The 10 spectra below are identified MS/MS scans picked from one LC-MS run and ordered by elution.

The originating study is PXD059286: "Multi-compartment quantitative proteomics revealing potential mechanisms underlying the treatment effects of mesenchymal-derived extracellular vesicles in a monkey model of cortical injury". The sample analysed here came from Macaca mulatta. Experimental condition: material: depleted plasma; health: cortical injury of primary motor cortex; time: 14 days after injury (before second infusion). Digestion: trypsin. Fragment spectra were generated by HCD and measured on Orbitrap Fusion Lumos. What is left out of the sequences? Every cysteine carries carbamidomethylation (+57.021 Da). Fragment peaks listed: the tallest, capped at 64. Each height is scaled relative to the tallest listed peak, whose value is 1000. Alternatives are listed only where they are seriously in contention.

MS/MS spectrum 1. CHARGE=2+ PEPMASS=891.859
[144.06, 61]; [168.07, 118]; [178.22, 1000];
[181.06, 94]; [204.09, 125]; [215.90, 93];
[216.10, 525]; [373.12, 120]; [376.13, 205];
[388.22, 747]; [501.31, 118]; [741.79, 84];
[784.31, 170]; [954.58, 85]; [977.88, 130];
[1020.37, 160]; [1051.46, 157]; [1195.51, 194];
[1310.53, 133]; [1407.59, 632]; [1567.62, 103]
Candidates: {"SQCPDGSTCCELPSGK": "90%"}
Elemental formula: C68H111N21O29S3
Theoretical neutral mass: 1781.7019 Da
Share of listed intensity explained: 61%
Observed mass: 1781.703 Da
Residues whose order the peaks leave open: S1-Q2, G6-S7, T8-E11, P13-K16
Matched peaks:
216.10	b2
373.12	internal CPD
376.13	b3
388.22	y4
501.31	y5
784.31	y14++
1051.46	y9
1195.51	y11
1310.53	y12
1407.59	y13
1567.62	y14

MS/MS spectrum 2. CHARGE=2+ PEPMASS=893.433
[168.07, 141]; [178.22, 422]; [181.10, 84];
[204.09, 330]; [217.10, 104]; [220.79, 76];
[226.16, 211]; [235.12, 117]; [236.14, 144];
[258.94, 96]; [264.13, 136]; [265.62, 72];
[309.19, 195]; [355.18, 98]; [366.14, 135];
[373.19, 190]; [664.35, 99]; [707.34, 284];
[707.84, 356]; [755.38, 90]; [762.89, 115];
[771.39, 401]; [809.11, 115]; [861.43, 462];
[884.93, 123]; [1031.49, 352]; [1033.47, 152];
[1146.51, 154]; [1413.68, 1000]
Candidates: {"M(ox)PKPGLDHTEASFSPR": "90%"}
Elemental formula: C77H120N22O25S
Theoretical neutral mass: 1784.8516 Da
Share of listed intensity explained: 65%
Observed mass: 1784.851 Da
Residues whose order the peaks leave open: M1-P2, P4-L6, H8-E10, A11-R16
Matched peaks:
181.10	b2-CH4SO
217.10	a2
226.16	internal PK
309.19	b3-CH4SO
355.18	b3-H2O
373.19	b3
664.35	y6
707.34	y13++
707.84	y13++ M+1
755.38	b7
771.39	y14++
861.43	precursor-CH4SO++
1031.49	y9
1146.51	y10
1413.68	y13

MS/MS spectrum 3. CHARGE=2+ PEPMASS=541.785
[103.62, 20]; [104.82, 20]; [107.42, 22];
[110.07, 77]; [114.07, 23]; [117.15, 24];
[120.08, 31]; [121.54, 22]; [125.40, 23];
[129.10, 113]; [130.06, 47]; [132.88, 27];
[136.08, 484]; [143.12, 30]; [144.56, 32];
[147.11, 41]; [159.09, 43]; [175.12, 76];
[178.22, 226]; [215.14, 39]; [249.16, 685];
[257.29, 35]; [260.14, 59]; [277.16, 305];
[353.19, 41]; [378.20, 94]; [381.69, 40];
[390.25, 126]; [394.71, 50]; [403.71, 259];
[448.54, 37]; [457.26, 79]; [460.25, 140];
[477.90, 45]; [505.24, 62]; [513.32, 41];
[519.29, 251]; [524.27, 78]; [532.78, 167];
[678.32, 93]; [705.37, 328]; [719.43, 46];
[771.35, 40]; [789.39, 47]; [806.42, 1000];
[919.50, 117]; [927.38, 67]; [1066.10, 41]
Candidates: {"YLTWESRK": "99%"}
Elemental formula: C50H75N13O14
Theoretical neutral mass: 1081.5556 Da
Share of listed intensity explained: 75%
Observed mass: 1081.555 Da
Residues whose order the peaks leave open: S6-R7
Matched peaks:
129.10	y1-H2O
136.08	immonium Y
147.11	y1
159.09	immonium W
215.14	internal LT
249.16	a2
277.16	b2
353.19	y5++
378.20	b3
390.25	y3
394.71	y6-H2O++
403.71	y6++
460.25	y7++
519.29	y4
532.78	precursor-H2O++
705.37	y5
789.39	y6-NH3
806.42	y6
919.50	y7

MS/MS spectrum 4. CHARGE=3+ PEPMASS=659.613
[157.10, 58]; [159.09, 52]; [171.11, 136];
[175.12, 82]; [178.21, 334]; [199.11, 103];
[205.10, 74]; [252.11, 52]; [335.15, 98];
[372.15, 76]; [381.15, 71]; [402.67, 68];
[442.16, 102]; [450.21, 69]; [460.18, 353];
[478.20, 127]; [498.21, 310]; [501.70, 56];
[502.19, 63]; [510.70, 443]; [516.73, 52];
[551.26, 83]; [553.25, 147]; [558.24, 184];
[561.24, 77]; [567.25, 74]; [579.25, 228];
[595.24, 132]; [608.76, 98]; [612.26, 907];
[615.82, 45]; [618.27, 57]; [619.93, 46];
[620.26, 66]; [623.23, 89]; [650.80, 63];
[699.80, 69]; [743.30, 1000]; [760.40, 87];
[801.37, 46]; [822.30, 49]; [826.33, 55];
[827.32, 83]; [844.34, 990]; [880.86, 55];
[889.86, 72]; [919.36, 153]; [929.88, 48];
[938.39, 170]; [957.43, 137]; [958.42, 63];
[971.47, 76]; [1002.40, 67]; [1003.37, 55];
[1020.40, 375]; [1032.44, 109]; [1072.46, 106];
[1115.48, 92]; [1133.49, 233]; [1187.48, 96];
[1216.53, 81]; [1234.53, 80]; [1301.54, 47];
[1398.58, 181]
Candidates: {"TPENHPNDDLTMNYCR": "99%"}
Elemental formula: C80H121N25O30S2
Theoretical neutral mass: 1975.8153 Da
Share of listed intensity explained: 77%
Observed mass: 1975.817 Da
Residues whose order the peaks leave open: E3-H5
Matched peaks:
171.11	a2
175.12	y1
199.11	b2
252.11	internal NH
335.15	y2
372.15	y5++
381.15	internal ENH
442.16	internal PNDD
478.20	internal PENH
498.21	y3
501.70	b9-H2O++
502.19	b9-NH3++
510.70	b9++
551.26	a5
558.24	b10-H2O++
561.24	b5-H2O
567.25	b10++
579.25	b5
608.76	b11-H2O++
612.26	y4
699.80	y11++
743.30	y5
826.33	y6-H2O
827.32	y6-NH3
844.34	y6
880.86	y14-H2O++
889.86	y14++
929.88	y15-NH3++
938.39	y15++
957.43	y7
1002.40	b9-H2O
1003.37	b9-NH3
1020.40	b9
1072.46	y8
1115.48	b10-H2O
1133.49	b10
1187.48	y9
1216.53	b11-H2O
1234.53	b11
1301.54	y10
1398.58	y11

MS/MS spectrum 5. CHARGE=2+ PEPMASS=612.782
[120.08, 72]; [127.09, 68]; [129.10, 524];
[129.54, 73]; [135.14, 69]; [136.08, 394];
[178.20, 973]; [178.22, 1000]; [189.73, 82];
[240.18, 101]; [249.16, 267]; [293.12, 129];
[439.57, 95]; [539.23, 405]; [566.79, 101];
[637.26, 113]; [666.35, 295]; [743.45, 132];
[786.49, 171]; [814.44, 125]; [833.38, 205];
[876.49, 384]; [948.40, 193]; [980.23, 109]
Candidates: {"IYDPVCGTDGK": "90%"}
Elemental formula: C52H81N13O19S
Theoretical neutral mass: 1223.5492 Da
Share of listed intensity explained: 28%
Observed mass: 1223.549 Da
Residues whose order the peaks leave open: I1-Y2, P4-V5, C6-K11
Matched peaks:
129.10	y1-H2O
136.08	immonium Y
249.16	a2
637.26	y6
833.38	y8
948.40	y9

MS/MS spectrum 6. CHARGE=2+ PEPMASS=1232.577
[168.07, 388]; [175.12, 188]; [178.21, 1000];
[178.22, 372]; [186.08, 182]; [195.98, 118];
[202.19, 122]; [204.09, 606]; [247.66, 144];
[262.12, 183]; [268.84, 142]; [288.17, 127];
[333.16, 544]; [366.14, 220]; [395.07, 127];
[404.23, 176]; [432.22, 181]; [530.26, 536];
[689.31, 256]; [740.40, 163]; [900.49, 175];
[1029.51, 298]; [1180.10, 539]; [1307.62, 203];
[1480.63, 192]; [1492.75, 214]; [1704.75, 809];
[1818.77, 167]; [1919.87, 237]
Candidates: {"FNAVLTNPQGDYDTSTGKFTCK": "90%"}
Elemental formula: C107H162N28O37S
Theoretical neutral mass: 2463.1376 Da
Share of listed intensity explained: 32%
Observed mass: 2463.139 Da
Residues whose order the peaks leave open: F1-N2, P8-D11, Y12-D13, T14-K22
Matched peaks:
262.12	b2
333.16	b3
404.23	a4
432.22	b4
1029.51	y9
1307.62	y11
1704.75	y15
1818.77	y16
1919.87	y17

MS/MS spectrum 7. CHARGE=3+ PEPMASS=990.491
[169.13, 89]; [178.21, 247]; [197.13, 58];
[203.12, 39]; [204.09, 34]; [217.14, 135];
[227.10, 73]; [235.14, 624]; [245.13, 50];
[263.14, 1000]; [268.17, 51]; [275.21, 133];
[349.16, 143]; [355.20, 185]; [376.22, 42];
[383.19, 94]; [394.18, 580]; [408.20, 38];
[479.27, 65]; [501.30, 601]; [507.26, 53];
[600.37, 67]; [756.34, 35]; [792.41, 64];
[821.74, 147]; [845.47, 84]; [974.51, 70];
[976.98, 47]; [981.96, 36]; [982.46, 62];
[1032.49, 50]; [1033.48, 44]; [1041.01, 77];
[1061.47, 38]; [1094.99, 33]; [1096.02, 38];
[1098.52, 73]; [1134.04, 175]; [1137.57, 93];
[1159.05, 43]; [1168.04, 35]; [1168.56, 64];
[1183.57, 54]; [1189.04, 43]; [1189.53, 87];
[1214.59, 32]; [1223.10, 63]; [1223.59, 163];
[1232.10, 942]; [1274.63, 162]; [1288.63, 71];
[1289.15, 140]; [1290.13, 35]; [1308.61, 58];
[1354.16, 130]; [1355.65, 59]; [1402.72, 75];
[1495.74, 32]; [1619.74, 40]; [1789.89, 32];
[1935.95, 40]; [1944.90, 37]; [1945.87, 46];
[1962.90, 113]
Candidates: {"YVMLPVADQYNCIKHYEGSTVPEKK": "99%"}
Elemental formula: C133H205N33O40S2
Theoretical neutral mass: 2968.4463 Da
Share of listed intensity explained: 78%
Observed mass: 2968.451 Da
Residues whose order the peaks leave open: Y1-V2, N11-I13, G18-T20, P22-E23
Matched peaks:
169.13	internal PV-CO
197.13	internal PV
217.14	internal ML-CO
227.10	internal PE
235.14	a2
245.13	internal ML
263.14	b2
268.17	internal PVA
275.21	y2
355.20	internal PEK
383.19	internal PVAD
394.18	b3
479.27	a4
501.30	y4
507.26	b4
600.37	y5
845.47	y8
974.51	y9
976.98	y16++
1032.49	y17-NH3++
1041.01	y17++
1098.52	y18++
1134.04	y19++
1137.57	y10
1183.57	y20++
1223.10	y21-H2O++
1223.59	y21-NH3++
1232.10	y21++
1274.63	y11
1288.63	y22++
1289.15	y22++ M+1
1354.16	y23++
1402.72	y12
1789.89	y15

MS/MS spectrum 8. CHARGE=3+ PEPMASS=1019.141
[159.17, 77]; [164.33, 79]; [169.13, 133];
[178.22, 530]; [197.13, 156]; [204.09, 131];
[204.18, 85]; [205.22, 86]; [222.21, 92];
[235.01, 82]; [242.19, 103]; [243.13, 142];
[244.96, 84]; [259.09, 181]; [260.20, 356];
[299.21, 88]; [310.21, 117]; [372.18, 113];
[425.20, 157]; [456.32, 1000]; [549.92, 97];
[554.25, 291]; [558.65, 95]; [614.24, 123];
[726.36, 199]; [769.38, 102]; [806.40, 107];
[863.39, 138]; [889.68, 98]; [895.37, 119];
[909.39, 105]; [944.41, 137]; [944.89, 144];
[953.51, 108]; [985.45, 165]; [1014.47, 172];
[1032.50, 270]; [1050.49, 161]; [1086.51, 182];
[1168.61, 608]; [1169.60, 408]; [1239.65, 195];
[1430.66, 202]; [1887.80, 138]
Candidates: {"(pyro)-QALEEFQKEVSSCHCAPCQGNGVPVLK": "90%"}
Elemental formula: C129H203N37O43S3
Theoretical neutral mass: 3054.3998 Da
Share of listed intensity explained: 45%
Observed mass: 3054.401 Da
Residues whose order the peaks leave open: Q1-E4, F6-E9, V10-C15, P17-V23, P24-V25, L26-K27
Matched peaks:
242.19	y2-H2O
260.20	y2
310.21	internal PVL
372.18	internal LEE
425.20	b4
456.32	y4
554.25	b5
614.24	internal PCQGNG
944.41	b16++
985.45	y18++
1086.51	b9
1168.61	y11
1239.65	y12
1887.80	b16

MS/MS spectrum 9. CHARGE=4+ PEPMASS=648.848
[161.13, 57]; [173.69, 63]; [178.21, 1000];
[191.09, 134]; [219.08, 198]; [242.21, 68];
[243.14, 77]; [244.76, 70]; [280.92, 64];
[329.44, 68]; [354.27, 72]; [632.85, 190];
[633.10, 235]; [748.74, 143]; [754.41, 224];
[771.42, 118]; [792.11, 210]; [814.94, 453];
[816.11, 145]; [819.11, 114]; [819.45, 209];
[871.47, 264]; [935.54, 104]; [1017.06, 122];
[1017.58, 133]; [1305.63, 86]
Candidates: {"M(ox)ALEVYKLSLEIEQLELQRDR": "90%"}
Elemental formula: C113H190N30O37S
Theoretical neutral mass: 2591.3629 Da
Share of listed intensity explained: 49%
Observed mass: 2591.363 Da
Residues whose order the peaks leave open: M1-A2, E4-V5, L10-R21
Matched peaks:
191.09	a2
219.08	b2
632.85	precursor-CH4SO++++
633.10	precursor-CH4SO++++ M+1
754.41	y18+++
771.42	y12++
792.11	y19+++
814.94	y13++
871.47	y14++
935.54	y15++
1017.06	y16++

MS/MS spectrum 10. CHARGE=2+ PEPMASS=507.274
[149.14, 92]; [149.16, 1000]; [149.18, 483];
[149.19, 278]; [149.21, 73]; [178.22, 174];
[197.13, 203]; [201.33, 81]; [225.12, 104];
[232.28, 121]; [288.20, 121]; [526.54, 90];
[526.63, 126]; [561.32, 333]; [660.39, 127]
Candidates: {"(pyro)-QIEVSWLR": "99%"}
Elemental formula: C47H72N12O13
Theoretical neutral mass: 1012.5342 Da
Share of listed intensity explained: 26%
Observed mass: 1012.533 Da
Residues whose order the peaks leave open: Q1-I2, S5-W6, L7-R8
Matched peaks:
197.13	a2
225.12	b2
288.20	y2
561.32	y4
660.39	y5